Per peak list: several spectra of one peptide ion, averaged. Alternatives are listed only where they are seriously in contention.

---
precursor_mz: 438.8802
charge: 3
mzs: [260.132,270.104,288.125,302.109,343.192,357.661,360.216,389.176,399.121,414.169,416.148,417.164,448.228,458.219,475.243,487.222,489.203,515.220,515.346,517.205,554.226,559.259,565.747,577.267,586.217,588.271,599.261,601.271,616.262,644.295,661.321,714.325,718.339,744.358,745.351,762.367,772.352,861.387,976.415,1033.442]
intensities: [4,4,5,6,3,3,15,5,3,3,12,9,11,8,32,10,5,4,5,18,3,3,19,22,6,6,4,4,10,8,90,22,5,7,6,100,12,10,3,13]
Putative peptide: IAPGDFHEIC[Carbamidomethyl]R (confidence 99%)
Modified residues: carbamidomethylation on C10
Chemical formula: C57H87N17O17S
Monoisotopic mass: 1313.6187 Da
Bonds covered: 8 of 10
Stretches of unproven order: I9-R11
Peak assignments:
577.267 y_4+
714.325 y_5+
565.747 y_9++
1033.442 y_8+
448.228 y_3+
861.387 y_6+
417.164 int(PGDF)
270.104 int(PGD)
601.271 y_10++
976.415 y_7+
554.226 int(PGDFH)
357.661 y_5++
414.169 int(FHE)
559.259 y_4-H2O+

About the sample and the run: Sample organism: Zea mays. Acquired with CID fragmentation.